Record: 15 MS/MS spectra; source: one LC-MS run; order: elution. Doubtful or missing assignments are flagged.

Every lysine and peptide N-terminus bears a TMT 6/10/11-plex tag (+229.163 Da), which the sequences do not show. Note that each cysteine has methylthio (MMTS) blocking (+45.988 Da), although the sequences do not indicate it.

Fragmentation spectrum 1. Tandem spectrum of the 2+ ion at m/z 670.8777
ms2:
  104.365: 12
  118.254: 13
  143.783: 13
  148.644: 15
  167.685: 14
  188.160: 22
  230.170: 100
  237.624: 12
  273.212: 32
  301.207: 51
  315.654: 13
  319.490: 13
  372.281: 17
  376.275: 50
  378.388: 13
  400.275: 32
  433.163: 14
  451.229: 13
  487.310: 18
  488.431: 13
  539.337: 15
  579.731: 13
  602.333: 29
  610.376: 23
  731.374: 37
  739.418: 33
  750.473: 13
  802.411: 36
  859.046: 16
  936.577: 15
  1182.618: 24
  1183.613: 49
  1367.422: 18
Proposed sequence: AVSDEAYK
ID confidence: almost certain, 99%
Not ruled out: n/a
Source protein: Myomesin-1 (MYOM1, A0A5F9DAG5); Residues the ladder does not order: none
Annotation: intact tag = 230.170, a1 = 273.212, b1 = 301.207, a2 = 372.281, y1 = 376.275, b2 = 400.275, b3 = 487.310, y2 = 539.337, b4 = 602.333, y3 = 610.376, b5 = 731.374, y4 = 739.418, b6 = 802.411

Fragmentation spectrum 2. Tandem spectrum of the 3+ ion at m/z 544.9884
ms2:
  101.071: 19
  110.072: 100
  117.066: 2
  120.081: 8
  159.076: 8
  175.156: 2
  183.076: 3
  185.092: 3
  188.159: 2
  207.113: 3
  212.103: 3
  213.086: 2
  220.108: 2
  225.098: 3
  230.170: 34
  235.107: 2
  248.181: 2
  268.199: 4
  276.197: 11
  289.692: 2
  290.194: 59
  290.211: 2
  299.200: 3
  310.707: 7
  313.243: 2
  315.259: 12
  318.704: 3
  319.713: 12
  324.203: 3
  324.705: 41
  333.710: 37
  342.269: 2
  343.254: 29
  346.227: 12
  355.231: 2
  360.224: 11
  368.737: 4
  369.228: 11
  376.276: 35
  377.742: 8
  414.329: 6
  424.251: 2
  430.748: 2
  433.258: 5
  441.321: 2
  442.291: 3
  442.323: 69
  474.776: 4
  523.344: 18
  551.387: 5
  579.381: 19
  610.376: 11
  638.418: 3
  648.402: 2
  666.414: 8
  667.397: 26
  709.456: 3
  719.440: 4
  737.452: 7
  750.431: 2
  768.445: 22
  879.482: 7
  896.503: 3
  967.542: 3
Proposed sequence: IVHSAQTGSFK
ID confidence: almost certain, 99%
Not ruled out: n/a
Source protein: ATP synthase F(0) complex subunit g, mitochondrial (ATP5MG, U3KM71); Residues the ladder does not order: none
Annotation: imm Q = 101.071, imm H = 110.072, imm F = 120.081, SA internal = 159.076, SF-CO internal = 207.113, HS internal = 225.098, intact tag = 230.170, SF internal = 235.107, b3^2 = 290.194, a1 = 315.259, b4-H2O^2 = 324.705, b4^2 = 333.710, b1 = 343.254, b5-H2O^2 = 360.224, b5^2 = 369.228, y1 = 376.276, a2 = 414.329, b6-H2O^2 = 424.251, b6^2 = 433.258, b2 = 442.323, b7-H2O^2 = 474.776, y2 = 523.344, a3 = 551.387, b3 = 579.381, y3 = 610.376, a4 = 638.418, b4-H2O = 648.402, b4 = 666.414, y4 = 667.397, a5 = 709.456, b5-H2O = 719.440, b5 = 737.452, y5-H2O = 750.431, y5 = 768.445, y6-NH3 = 879.482, y6 = 896.503, y7 = 967.542

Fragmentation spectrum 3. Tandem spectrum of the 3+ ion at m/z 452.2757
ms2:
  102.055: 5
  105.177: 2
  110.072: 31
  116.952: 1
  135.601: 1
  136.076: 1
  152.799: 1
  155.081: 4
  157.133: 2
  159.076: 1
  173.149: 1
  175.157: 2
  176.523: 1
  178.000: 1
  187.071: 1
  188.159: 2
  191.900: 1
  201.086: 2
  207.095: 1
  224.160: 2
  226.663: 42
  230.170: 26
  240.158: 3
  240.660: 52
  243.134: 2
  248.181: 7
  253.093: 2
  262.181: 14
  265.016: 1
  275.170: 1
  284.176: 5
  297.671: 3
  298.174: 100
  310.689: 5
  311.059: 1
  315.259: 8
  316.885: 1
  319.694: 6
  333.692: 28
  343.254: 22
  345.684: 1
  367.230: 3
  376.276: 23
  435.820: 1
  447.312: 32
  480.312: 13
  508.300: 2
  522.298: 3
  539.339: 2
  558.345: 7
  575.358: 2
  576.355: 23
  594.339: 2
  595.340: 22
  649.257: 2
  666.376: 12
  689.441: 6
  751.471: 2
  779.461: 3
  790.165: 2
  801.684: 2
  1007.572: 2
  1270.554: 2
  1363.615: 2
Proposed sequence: LHDALEAK
ID confidence: almost certain, 99%
Not ruled out: n/a
Residues the ladder does not order: none
Annotation: imm E = 102.055, imm H = 110.072, DA-CO internal = 159.076, DA internal = 187.071, EA internal = 201.086, y2^2 = 224.160, intact tag = 230.170, b2^2 = 240.660, LE internal = 243.134, HD internal = 253.093, b3^2 = 298.174, a1 = 315.259, b4^2 = 333.692, b1 = 343.254, y1 = 376.276, y2 = 447.312, b2 = 480.312, y3-H2O = 558.345, y3 = 576.355, b3 = 595.340, b4 = 666.376, y4 = 689.441, a5 = 751.471, b5 = 779.461

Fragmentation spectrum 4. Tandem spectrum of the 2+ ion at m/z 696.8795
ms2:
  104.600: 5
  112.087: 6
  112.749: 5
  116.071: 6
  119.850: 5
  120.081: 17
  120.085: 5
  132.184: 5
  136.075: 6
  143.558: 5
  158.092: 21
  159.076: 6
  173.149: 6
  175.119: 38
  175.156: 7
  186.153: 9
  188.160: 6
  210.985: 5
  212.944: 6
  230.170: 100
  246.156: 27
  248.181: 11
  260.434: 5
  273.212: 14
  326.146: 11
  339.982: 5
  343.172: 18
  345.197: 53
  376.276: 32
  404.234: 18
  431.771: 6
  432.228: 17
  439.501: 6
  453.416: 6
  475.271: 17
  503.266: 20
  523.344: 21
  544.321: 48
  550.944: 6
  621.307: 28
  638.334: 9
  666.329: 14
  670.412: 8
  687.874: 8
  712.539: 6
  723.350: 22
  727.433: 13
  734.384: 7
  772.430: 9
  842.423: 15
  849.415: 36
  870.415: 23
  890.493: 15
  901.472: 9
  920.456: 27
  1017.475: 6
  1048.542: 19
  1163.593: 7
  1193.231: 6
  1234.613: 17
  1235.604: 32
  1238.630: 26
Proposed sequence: DSAYGFFK
ID confidence: highly likely, 90%
Not ruled out: n/a
Residues the ladder does not order: none
Annotation: imm F = 120.081, imm Y = 136.075, intact tag = 230.170, b1 = 345.197, y1 = 376.276, a2 = 404.234, b2 = 432.228, a3 = 475.271, b3 = 503.266, y2 = 523.344, a4 = 638.334, b4 = 666.329, y3 = 670.412, prec-H2O^2 = 687.874, b5 = 723.350, y4 = 727.433, a6 = 842.423, b6 = 870.415, y5 = 890.493

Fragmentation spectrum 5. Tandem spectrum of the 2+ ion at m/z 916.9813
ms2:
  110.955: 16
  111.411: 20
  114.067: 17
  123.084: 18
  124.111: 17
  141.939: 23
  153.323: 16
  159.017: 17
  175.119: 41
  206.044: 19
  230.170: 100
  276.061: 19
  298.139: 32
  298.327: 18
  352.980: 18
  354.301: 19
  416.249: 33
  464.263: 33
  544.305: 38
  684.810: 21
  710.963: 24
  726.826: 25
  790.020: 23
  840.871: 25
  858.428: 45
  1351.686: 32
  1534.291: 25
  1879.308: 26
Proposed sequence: WQAQDLATPEAFAR
ID confidence: highly likely, 90%
Not ruled out: n/a
Source protein: NAD-dependent protein deacylase sirtuin-5, mitochondrial (SIRT5, A0A5F9CZ57); Residues the ladder does not order: A3-D5, L6-E10, A11-A13
Annotation: y1 = 175.119, intact tag = 230.170, PEA internal = 298.139, b1 = 416.249, y4 = 464.263, b2 = 544.305, b5 = 858.428, b10-H2O = 1351.686

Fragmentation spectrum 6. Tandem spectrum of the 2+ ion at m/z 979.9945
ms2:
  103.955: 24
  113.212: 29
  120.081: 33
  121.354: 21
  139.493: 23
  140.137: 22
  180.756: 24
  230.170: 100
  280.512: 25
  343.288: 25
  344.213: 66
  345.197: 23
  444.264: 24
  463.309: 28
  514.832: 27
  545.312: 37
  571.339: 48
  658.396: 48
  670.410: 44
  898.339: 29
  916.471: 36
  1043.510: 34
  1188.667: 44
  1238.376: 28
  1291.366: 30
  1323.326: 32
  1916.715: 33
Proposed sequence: NINVMDQYTFELSR
ID confidence: highly likely, 90%
Not ruled out: n/a
Source protein: Vitamin D-binding protein (GC, P53789); Residues the ladder does not order: I2-N3, M5-D6, Q7-R14
Annotation: imm F = 120.081, intact tag = 230.170, b1 = 344.213, b3 = 571.339, b4 = 670.410, b6 = 916.471, y8 = 1043.510

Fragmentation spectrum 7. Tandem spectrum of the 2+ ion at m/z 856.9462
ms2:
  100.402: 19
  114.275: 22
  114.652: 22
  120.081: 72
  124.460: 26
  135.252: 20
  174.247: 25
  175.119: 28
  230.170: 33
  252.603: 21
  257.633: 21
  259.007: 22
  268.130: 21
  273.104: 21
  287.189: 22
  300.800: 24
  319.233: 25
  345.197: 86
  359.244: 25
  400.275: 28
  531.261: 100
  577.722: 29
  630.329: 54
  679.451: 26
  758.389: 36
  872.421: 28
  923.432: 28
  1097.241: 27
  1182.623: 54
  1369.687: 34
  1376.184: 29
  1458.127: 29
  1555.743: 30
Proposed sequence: DADVQNFVSFVSR
ID confidence: almost certain, 99%
Not ruled out: n/a
Source protein: Enoyl-CoA delta isomerase 1, mitochondrial (ECI1, G1U0Y6); Residues the ladder does not order: A2-D3, N6-S12
Annotation: imm F = 120.081, y1 = 175.119, intact tag = 230.170, b1 = 345.197, b3 = 531.261, b4 = 630.329, b5 = 758.389, y10 = 1182.623

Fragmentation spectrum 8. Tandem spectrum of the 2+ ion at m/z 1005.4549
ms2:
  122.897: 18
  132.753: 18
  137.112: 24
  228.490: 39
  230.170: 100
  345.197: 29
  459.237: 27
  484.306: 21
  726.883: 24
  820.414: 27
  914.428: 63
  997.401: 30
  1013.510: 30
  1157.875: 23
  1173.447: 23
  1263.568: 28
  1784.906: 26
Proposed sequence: DNQNFCVPCYEK
ID confidence: highly likely, 90%
Not ruled out: n/a
Source protein: Four and a half LIM domains 2 (FHL2, A0A5F9DRH4); Residues the ladder does not order: Q3-C6, P8-K12
Annotation: intact tag = 230.170, b1 = 345.197, b2 = 459.237, y5 = 914.428, b6 = 997.401, y6 = 1013.510

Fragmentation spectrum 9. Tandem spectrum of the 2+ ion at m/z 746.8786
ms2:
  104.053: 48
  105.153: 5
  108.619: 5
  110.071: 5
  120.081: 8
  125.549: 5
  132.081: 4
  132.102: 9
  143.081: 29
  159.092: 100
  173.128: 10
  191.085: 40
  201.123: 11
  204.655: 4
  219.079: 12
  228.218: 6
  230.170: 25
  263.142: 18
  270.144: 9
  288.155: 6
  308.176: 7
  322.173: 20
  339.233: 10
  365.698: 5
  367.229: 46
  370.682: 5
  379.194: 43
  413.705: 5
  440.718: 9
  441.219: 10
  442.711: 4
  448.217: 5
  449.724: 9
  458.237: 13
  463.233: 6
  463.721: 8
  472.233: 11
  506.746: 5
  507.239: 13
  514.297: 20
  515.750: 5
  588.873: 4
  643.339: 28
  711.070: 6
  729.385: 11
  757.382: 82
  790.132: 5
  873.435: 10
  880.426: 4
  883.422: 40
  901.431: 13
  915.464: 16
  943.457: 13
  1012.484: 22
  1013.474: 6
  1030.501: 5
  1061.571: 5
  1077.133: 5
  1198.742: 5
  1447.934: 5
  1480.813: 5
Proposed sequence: HFENWSLSMI
ID confidence: almost certain, 99%
Not ruled out: n/a
Residues the ladder does not order: L7-S8
Annotation: imm M = 104.053, imm H = 110.071, imm F = 120.081, y1 = 132.102, imm W = 159.092, SL-CO internal = 173.128, SM-CO internal = 191.085, SL internal = 201.123, SM internal = 219.079, intact tag = 230.170, y2 = 263.142, SLS-H2O internal = 270.144, SLS internal = 288.155, a1 = 339.233, b1 = 367.229, b5-H2O^2 = 463.233, b5-NH3^2 = 463.721, b5^2 = 472.233, b6-H2O^2 = 506.746, b6-NH3^2 = 507.239, b2 = 514.297, b6^2 = 515.750, b3 = 643.339, a4 = 729.385, b4 = 757.382, a5 = 915.464, b5 = 943.457, b6-H2O = 1012.484, b6-NH3 = 1013.474, b6 = 1030.501

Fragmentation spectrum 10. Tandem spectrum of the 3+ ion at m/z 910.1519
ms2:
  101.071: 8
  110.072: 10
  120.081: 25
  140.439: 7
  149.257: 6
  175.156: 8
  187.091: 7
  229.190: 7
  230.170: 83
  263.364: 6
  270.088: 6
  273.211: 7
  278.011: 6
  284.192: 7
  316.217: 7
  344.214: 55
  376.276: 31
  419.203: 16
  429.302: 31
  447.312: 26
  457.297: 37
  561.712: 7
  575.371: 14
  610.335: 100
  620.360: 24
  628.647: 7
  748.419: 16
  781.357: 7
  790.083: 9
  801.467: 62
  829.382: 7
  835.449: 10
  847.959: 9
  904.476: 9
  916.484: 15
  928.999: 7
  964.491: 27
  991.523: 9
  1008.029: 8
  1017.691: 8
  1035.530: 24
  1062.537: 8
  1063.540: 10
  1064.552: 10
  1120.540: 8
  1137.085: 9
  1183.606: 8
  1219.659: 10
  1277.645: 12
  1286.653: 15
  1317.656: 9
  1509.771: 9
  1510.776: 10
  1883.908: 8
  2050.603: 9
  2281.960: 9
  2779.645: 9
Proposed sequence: NLYQSEAFLVDFRDPEQAK
ID confidence: almost certain, 99%
Not ruled out: n/a
Residues the ladder does not order: F8-D11, F12-R13, P15-E16
Annotation: imm Q = 101.071, imm F = 120.081, intact tag = 230.170, a1 = 316.217, b1 = 344.214, y1 = 376.276, DFR internal = 419.203, a2 = 429.302, y2 = 447.312, b2 = 457.297, y3 = 575.371, y8^2 = 610.335, b3 = 620.360, b4 = 748.419, y5 = 801.467, b5 = 835.449, prec-NH3^3 = 904.476, y6 = 916.484, b6 = 964.491, b7 = 1035.530, y8 = 1219.659, y9-NH3 = 1317.656, b11 = 1509.771, b11+i = 1510.776

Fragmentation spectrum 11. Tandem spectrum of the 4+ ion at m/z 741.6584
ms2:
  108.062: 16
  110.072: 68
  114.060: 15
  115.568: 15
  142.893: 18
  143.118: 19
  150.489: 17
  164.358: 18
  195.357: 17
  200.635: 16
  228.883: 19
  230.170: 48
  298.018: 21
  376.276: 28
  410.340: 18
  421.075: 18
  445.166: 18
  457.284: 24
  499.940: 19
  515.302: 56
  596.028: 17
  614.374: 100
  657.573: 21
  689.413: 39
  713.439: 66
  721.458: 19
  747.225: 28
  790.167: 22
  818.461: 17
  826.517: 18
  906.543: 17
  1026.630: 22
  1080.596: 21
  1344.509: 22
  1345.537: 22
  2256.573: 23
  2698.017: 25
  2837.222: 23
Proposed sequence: IGDVVLSIDGISAHGMTHLEAQNK
ID confidence: highly likely, 90%
Not ruled out: n/a
Source protein: PDZ and LIM domain 5 (PDLIM5, A0A5F9CH65); Residues the ladder does not order: I1-D3, S7-I8, D9-L19, A21-N23
Annotation: imm H = 110.072, intact tag = 230.170, y1 = 376.276, b3 = 515.302, b4 = 614.374, y4 = 689.413, b5 = 713.439, y5 = 818.461, b6 = 826.517, b8 = 1026.630

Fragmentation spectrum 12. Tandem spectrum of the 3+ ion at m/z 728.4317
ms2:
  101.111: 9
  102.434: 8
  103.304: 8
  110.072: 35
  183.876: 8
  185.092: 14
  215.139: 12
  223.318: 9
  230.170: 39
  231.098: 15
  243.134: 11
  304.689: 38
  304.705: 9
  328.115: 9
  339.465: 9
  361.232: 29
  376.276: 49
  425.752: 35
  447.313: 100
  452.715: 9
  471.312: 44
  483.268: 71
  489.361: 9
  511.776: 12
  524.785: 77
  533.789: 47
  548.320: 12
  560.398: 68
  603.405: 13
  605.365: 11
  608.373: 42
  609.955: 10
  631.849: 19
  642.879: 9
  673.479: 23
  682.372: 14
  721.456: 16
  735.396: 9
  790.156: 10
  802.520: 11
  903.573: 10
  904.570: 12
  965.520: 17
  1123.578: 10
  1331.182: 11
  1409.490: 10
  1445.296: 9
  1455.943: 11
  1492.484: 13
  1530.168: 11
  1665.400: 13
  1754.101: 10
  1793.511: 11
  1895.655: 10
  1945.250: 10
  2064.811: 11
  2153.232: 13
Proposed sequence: LQHLEDTLTTELIAK
ID confidence: almost certain, 99%
Not ruled out: n/a
Residues the ladder does not order: L1-Q2, L8-T9
Annotation: imm H = 110.072, TL internal = 215.139, intact tag = 230.170, TE internal = 231.098, LE internal = 243.134, b3^2 = 304.689, b4^2 = 361.232, y1 = 376.276, b5^2 = 425.752, y2 = 447.313, b2 = 471.312, b6^2 = 483.268, b7-H2O^2 = 524.785, b7^2 = 533.789, y3 = 560.398, b3 = 608.373, b9-H2O^2 = 631.849, y4 = 673.479, b10-H2O^2 = 682.372, b4 = 721.456, y5 = 802.520, y6 = 903.573, b6 = 965.520

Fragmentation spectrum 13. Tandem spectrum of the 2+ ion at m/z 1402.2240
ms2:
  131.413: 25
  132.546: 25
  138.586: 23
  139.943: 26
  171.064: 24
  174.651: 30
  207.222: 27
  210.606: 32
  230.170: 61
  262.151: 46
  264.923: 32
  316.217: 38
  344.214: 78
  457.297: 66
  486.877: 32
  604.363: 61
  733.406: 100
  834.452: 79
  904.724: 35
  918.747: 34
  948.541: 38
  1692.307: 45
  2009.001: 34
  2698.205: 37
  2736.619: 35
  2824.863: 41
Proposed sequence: NLFETLPLDSIGQGEPSTLGNESR
ID confidence: highly likely, 90%
Not ruled out: n/a
Source protein: Xin actin binding repeat containing 1 (XIRP1, G1U037); Residues the ladder does not order: L6-E22, S23-R24
Annotation: intact tag = 230.170, y2 = 262.151, a1 = 316.217, b1 = 344.214, b2 = 457.297, b3 = 604.363, b4 = 733.406, b5 = 834.452

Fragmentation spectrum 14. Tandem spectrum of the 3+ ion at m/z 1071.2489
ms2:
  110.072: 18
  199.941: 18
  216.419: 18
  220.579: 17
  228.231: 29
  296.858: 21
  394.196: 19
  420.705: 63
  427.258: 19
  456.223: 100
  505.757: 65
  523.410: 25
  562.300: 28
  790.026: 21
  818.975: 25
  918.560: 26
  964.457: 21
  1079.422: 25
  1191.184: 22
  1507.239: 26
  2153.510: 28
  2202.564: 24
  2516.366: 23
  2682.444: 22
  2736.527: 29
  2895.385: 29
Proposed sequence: TGEGEHAVLLLPGMLGSGETDFGPQLK
ID confidence: about even, 60%
Not ruled out: n/a
Annotation: imm H = 110.072, b6^2 = 420.705, b7^2 = 456.223, b8^2 = 505.757, b9^2 = 562.300, y6 = 918.560

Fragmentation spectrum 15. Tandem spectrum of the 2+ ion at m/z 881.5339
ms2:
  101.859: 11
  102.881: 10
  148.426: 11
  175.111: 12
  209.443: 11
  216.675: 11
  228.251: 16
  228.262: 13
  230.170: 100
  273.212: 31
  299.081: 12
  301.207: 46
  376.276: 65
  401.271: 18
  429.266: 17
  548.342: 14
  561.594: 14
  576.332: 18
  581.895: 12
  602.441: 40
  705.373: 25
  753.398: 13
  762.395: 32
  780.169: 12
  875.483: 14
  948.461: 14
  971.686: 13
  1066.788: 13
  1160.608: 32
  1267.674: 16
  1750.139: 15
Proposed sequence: AQFEGIVADLIK
ID confidence: almost certain, 99%
Not ruled out: n/a
Source protein: Stress-70 protein, mitochondrial (HSPA9, G1SRF7); Residues the ladder does not order: V7-D9
Annotation: intact tag = 230.170, a1 = 273.212, b1 = 301.207, y1 = 376.276, a2 = 401.271, b2 = 429.266, a3 = 548.342, b3 = 576.332, y3 = 602.441, b4 = 705.373, b5 = 762.395, b6 = 875.483, b9 = 1160.608

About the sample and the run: organism=Oryctolagus cuniculus. Experimental condition: strain: New Zealand White; material: left ventricular myocardium; tmt channels: daunorubicin-treated and saline control, 3 animals each. Proteins were subjected to digestion with trypsin. MS instrument: Q Exactive | fragmentation: HCD.